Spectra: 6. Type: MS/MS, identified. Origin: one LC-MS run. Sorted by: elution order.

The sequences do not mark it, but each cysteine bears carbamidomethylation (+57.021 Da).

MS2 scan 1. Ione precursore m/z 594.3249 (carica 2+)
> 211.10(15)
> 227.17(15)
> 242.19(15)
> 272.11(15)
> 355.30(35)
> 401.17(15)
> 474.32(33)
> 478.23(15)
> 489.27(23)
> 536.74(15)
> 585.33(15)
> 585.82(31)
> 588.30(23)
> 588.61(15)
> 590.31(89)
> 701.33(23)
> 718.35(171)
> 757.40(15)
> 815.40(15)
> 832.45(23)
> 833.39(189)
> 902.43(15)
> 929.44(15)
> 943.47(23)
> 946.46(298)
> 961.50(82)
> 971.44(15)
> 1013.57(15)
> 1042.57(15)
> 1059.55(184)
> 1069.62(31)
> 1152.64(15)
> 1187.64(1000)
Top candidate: KLLDQTANER
Est. probability: 90%
Order taken from the database: L3-D4, Q5-R10
Fragment ions:
m/z 718.35: y6
m/z 946.46: y8
m/z 1059.55: y9
m/z 242.19: b2
m/z 701.33: y6-NH3
m/z 929.44: y8-NH3
m/z 1187.64: p

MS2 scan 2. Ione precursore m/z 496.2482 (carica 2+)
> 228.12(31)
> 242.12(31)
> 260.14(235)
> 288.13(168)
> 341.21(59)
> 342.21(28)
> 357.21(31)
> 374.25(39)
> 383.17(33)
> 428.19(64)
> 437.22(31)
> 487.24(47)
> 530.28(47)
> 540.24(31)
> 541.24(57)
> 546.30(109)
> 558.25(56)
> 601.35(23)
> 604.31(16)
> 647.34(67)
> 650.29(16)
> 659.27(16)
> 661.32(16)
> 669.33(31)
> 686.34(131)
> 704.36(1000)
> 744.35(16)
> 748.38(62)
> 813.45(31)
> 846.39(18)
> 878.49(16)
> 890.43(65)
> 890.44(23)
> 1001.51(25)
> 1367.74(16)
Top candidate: TWGTGDNIK
Est. probability: 90%
Order taken from the database: T4-K9
Fragment ions:
m/z 647.34: y6
m/z 704.36: y7
m/z 890.44: y8
m/z 288.13: b2
m/z 357.21: y3-NH3
m/z 686.34: y7-H2O
m/z 437.22: y8-NH3^2
m/z 428.19: b4-H2O
m/z 260.14: a2
m/z 487.24: p-H2O^2

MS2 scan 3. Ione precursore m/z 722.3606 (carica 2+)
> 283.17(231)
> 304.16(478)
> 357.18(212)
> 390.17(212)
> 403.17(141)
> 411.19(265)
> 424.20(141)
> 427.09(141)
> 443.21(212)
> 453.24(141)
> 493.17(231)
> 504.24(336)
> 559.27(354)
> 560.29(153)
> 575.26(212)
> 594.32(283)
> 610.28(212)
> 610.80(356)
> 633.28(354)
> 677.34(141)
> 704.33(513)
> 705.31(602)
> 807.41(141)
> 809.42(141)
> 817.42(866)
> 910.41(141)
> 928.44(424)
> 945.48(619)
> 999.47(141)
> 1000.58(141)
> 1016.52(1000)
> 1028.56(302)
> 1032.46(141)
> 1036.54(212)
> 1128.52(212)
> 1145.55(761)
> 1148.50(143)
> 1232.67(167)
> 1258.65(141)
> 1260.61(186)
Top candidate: ANLEAQIAEAEER
Est. probability: 99%
Order taken from the database: A1-N2, A10-E11, E12-R13
Fragment ions:
m/z 304.16: y2
m/z 504.24: y4
m/z 633.28: y5
m/z 704.33: y6
m/z 817.42: y7
m/z 945.48: y8
m/z 1016.52: y9
m/z 1145.55: y10
m/z 1258.65: y11
m/z 928.44: y8-NH3
m/z 999.47: y9-NH3
m/z 1128.52: y10-NH3
m/z 411.19: b4-NH3
m/z 610.28: b6-NH3
m/z 357.18: int. NLE

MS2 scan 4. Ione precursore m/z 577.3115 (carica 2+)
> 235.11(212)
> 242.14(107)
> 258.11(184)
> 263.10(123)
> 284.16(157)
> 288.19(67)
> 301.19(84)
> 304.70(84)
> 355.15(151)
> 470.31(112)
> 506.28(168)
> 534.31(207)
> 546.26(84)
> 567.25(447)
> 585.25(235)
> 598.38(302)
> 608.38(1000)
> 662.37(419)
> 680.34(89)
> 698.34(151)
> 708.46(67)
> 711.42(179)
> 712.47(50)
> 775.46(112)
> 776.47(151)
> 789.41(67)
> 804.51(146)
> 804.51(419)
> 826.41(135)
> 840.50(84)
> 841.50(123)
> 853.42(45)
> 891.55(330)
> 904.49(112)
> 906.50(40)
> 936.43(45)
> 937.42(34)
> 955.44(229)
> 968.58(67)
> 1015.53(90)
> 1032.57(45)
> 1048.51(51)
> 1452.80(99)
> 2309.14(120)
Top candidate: DFSPVPPLPGK
Est. probability: 85%
Alternatives: something else (15%)
Order taken from the database: D1-F2, P4-V5, P6-L8, P9-K11
Fragment ions:
m/z 301.19: y3
m/z 608.38: y6
m/z 304.70: y6^2
m/z 804.51: y8
m/z 891.55: y9
m/z 263.10: b2
m/z 546.26: b5
m/z 284.16: y3-NH3
m/z 235.11: a2

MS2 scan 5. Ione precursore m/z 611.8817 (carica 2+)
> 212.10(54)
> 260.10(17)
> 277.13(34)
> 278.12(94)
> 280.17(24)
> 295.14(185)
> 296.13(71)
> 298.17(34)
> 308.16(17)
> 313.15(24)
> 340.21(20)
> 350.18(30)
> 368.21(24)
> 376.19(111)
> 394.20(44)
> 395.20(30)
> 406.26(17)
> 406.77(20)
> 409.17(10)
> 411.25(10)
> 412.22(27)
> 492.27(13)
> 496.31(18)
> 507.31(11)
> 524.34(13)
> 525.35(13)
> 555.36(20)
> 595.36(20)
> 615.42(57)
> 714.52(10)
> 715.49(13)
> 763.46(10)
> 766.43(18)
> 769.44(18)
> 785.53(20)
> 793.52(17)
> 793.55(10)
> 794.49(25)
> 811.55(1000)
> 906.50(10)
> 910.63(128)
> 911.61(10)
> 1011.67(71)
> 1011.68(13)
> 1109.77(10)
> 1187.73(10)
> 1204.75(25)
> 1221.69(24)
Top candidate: NPTVPVTLLIR
Est. probability: 90%
Order taken from the database: N1-P2, P5-V6, T7-R11
Fragment ions:
m/z 615.42: y5
m/z 811.55: y7
m/z 910.63: y8
m/z 1011.67: y9
m/z 212.10: b2
m/z 313.15: b3
m/z 412.22: b4
m/z 793.55: y7-H2O
m/z 295.14: b3-H2O
m/z 296.13: b3-NH3
m/z 395.20: b4-NH3

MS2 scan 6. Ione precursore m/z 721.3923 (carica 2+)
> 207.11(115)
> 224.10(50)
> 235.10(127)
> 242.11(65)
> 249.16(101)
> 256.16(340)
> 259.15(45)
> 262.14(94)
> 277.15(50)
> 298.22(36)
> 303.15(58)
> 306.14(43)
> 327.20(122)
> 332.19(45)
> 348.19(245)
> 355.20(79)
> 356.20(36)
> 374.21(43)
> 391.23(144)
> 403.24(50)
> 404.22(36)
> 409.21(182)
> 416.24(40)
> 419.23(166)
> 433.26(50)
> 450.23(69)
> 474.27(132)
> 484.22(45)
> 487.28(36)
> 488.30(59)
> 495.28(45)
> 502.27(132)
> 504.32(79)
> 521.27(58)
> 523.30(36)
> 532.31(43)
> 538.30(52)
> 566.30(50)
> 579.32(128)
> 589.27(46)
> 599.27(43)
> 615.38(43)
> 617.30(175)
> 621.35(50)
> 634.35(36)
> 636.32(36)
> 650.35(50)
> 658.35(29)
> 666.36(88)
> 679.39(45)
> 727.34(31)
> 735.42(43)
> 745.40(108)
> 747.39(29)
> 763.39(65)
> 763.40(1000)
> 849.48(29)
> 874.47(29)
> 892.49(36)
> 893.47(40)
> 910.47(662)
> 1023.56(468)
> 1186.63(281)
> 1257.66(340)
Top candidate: AIAYLFPSGLFDK
Est. probability: 99%
Order taken from the database: A1-I2, G9-L10, D12-K13
Fragment ions:
m/z 262.14: y2
m/z 409.21: y3
m/z 579.32: y5
m/z 666.36: y6
m/z 763.40: y7
m/z 910.47: y8
m/z 1023.56: y9
m/z 1186.63: y10
m/z 1257.66: y11
m/z 256.16: b3
m/z 419.23: b4
m/z 532.31: b5
m/z 679.39: b6
m/z 745.40: y7-H2O
m/z 504.32: a5
m/z 348.19: int. IAY
m/z 502.27: int. PSGLF
m/z 617.30: int. PSGLFD

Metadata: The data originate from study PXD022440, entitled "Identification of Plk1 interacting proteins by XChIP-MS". Source species: Xenopus laevis. Sample conditions: material: chromatin immunoprecipitate from sperm nuclei replicated in egg extract; extract: formaldehyde cross-linked chromatin immunoprecipitation, in-gel tryptic digest. Digestion protease: trypsin. Instrument of acquisition: TripleTOF 4600.